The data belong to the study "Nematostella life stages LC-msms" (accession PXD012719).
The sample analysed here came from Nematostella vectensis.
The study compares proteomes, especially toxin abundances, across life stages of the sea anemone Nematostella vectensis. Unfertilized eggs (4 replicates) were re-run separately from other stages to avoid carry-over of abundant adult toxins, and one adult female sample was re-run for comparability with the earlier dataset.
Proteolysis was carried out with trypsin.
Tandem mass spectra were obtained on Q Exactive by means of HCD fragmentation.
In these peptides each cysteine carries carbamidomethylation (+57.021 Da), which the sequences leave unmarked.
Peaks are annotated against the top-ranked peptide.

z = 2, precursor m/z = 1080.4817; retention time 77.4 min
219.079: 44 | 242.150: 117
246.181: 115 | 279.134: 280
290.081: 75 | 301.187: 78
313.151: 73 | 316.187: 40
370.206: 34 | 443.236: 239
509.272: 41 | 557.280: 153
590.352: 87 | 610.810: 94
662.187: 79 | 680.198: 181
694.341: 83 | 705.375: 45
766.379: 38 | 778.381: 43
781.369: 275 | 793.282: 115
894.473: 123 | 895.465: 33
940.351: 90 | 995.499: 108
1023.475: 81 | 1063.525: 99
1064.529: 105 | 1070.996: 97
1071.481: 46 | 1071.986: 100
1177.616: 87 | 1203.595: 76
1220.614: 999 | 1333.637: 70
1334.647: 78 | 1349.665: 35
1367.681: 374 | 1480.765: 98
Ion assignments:
y11	1220.614
y12	1367.681
y7	781.369
y4	443.236
b6	680.198
y5	557.280
b7	793.282
y9	995.499
p-H2O^2+ 13C	1071.986
y13	1480.765
y11^2+	610.810
b8	940.351
y6	694.341
b6-H2O	662.187
y11-NH3	1203.595
int CE	290.081
p-H2O^2+	1071.481
a2	219.079
y12-H2O	1349.665
Possible identities:
1) DMGSCEIFPQTISHNPNGR (highly likely, 90%)
Modified residues: only the fixed ones | Calculated mass: 2158.9524 Da | Share of listed intensity explained: 65% | Bond coverage: 8 of 18 | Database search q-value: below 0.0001 | Protein match: Coatomer subunit beta' (NEMVEDRAFT_v1g239070, A7RL77) | Residues: 347-365 | Organism: Nematostella vectensis | Precursor neutral mass: 2158.949 Da